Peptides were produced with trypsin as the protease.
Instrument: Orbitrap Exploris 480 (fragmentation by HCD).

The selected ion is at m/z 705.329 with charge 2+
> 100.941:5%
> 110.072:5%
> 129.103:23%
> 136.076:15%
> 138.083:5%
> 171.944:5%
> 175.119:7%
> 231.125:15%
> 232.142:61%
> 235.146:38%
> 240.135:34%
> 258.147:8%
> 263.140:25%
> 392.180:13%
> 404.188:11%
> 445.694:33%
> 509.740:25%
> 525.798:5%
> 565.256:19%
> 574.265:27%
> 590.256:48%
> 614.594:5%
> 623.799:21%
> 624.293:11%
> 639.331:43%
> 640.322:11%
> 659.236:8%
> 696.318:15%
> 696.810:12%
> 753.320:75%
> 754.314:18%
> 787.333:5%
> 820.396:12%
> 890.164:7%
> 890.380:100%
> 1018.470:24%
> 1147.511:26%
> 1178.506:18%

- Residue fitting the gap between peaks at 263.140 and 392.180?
  Spacing 129.040 -> glutamate (E), residue mass 129.043.

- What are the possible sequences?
  1. YVEKHYGEGDGR, 99%

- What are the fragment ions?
  110.07,H immonium
136.08,Y immonium
175.12,y1
232.14,y2
235.15,a2
240.14,int(EK-H2O)
258.15,int(EK)
263.14,b2
392.18,b3
404.19,y4
445.69,y8²⁺
509.74,y9²⁺
565.26,y10-H2O²⁺
574.27,y10²⁺
590.26,y6
623.80,y11²⁺
639.33,b5-H2O
640.32,b5-NH3
696.32,parent-H2O²⁺
696.81,parent-NH3²⁺
753.32,y7
820.40,b6
890.38,y8
1018.47,y9
1147.51,y10
1178.51,b10

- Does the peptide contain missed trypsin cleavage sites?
  Yes, 1: after K4.

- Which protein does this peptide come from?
  Conserved protein (DEACI_2399, A0A8S0WYY6), residues 126 to 137.

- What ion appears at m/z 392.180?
  m/z 392.180: b3, the first 3 residues (YVE), charge 1+.